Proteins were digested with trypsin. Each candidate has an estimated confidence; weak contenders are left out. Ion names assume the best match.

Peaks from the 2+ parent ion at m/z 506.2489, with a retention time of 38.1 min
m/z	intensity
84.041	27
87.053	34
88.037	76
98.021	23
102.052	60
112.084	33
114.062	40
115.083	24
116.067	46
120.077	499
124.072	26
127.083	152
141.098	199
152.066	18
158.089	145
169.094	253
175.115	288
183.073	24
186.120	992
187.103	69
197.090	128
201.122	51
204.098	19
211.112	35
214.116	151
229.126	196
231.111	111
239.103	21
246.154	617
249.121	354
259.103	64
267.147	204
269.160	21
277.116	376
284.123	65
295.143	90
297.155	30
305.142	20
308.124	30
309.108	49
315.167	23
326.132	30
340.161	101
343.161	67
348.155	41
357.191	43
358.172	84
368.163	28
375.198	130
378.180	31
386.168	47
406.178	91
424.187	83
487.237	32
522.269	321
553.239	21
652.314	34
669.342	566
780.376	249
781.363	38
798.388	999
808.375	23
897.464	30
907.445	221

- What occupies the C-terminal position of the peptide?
  Arginine, written R.

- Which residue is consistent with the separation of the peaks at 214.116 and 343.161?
  The spacing of 129.045 matches glutamate (E), whose residue mass is 129.043.

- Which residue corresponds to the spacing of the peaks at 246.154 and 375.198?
  Difference 129.044, in line with glutamate (E) (residue mass 129.043).

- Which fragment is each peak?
  175.115 (y1+ +R) | 246.154 (y2+ +A) | 375.198 (y3+ +E) | 522.269 (y4+ +F) | 669.342 (y5+ +F) | 798.388 (y6+ +E) | 897.464 (y7+ +V) | 214.116 (b2+ +NV) | 343.161 (b3+ +E) | 158.089 (y1-NH3+) | 229.126 (y2-NH3+) | 357.191 (y3-H2O+) | 358.172 (y3-NH3+) | 652.314 (y5-NH3+) | 780.376 (y6-H2O+) | 781.363 (y6-NH3+) | 197.090 (b2-NH3+) | 326.132 (b3-NH3+) | 87.053 (a1+) | 186.120 (a2+) | 315.167 (a3+) | 249.121 (internal EF-CO) | 259.103 (internal EF-H2O) | 267.147 (internal FF-CO) | 277.116 (internal EF) | 295.143 (internal FF) | 348.155 (internal FEA) | 406.178 (internal EFF-H2O) | 424.187 (internal EFF) | 102.052 (Imm-E) | 112.084 (Imm-R-NH3)

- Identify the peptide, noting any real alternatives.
  NVEFFEAR (prob. 99%)

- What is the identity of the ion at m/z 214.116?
  That's b2+ at m/z 214.116, in other words the first 2 residues (NV), charge 1+.

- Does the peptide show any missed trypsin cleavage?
  No.

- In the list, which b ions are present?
  b2 and b3.